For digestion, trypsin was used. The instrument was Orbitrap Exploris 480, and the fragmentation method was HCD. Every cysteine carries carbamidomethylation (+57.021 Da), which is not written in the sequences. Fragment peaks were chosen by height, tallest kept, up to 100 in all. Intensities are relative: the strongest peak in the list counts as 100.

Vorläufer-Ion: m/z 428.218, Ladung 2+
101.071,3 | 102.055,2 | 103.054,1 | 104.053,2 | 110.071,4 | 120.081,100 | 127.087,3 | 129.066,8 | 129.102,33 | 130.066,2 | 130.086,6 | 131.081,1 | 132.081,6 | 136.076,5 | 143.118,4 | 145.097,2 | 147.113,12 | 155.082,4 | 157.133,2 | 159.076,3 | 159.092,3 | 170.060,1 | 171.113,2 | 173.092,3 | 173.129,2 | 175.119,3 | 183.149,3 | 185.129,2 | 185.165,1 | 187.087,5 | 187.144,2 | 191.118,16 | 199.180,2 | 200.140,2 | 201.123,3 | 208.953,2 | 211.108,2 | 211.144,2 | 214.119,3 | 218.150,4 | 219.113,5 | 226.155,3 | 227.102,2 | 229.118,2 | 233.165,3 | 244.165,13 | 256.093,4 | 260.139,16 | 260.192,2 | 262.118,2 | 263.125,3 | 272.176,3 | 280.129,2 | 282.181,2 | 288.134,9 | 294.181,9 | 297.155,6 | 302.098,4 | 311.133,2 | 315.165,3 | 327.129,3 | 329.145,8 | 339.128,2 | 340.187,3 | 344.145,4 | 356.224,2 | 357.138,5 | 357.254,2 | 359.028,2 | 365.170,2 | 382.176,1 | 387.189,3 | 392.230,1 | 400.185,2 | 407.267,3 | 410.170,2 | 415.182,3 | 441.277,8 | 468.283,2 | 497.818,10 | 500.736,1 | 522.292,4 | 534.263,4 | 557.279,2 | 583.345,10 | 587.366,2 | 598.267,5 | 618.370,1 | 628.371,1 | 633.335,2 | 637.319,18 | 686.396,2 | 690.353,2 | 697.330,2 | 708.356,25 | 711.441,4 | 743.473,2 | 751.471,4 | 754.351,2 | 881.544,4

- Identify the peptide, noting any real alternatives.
  FADDLFK, probability 0.99

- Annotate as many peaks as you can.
  120.081 immonium F
129.102 y1-18
708.356 y6
637.319 y5
191.118 a2
147.113 y1
294.181 y2
130.086 y1-17
219.113 b2
522.292 y4
302.098 internal ADD
344.145 internal DDL
407.267 y3
415.182 internal ADDL